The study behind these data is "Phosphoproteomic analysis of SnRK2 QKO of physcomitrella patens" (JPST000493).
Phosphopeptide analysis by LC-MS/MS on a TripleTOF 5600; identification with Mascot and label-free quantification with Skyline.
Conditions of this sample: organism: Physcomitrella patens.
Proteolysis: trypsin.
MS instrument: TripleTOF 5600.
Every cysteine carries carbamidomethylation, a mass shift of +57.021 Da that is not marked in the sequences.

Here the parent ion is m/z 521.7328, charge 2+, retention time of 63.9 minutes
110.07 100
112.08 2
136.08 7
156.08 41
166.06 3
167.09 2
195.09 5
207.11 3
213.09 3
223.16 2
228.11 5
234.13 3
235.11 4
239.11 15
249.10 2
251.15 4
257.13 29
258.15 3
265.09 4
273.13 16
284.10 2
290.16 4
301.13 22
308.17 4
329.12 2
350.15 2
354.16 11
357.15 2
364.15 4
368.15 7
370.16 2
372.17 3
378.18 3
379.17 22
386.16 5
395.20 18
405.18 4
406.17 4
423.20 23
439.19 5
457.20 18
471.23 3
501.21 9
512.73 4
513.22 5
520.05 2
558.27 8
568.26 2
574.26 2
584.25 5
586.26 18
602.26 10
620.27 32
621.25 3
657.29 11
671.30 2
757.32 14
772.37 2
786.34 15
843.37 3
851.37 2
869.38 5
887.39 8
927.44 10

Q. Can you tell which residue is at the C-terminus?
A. Histidine, i.e. H.

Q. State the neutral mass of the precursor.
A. The expression (m/z − 1.00728) × 2 evaluates to 1041.451 Da.

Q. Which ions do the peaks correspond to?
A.
m/z 156.08: y1+
m/z 257.13: y2+
m/z 386.16: y3+
m/z 457.20: y4+
m/z 620.27: y5+
m/z 757.32: y6+
m/z 379.17: y6++
m/z 927.44: y8+
m/z 423.20: b4+
m/z 586.26: b5+
m/z 657.29: b6+
m/z 786.34: b7+
m/z 887.39: b8+
m/z 239.11: y2-H2O+
m/z 368.15: y3-H2O+
m/z 439.19: y4-H2O+
m/z 602.26: y5-H2O+
m/z 370.16: y6-H2O++
m/z 405.18: b4-H2O+
m/z 568.26: b5-H2O+
m/z 869.38: b8-H2O+
m/z 258.15: a3+
m/z 395.20: a4+
m/z 558.27: a5+
m/z 512.73: parent-H2O++
m/z 513.22: parent-NH3++
m/z 207.11: int(YA-CO)
m/z 235.11: int(YA)
m/z 273.13: int(HY-CO)
m/z 301.13: int(HY)
m/z 364.15: int(YAE)
m/z 372.17: int(HYA)
m/z 471.23: int(GLHY)
m/z 501.21: int(HYAE)
m/z 110.07: imm(H)

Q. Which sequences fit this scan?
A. {"DGLHYAETH": "99%"}

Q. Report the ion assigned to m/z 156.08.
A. The ion observed at m/z 156.08 is y1+. It represents the last residue (H), charge 1+.

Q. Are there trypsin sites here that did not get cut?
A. Zero missed sites.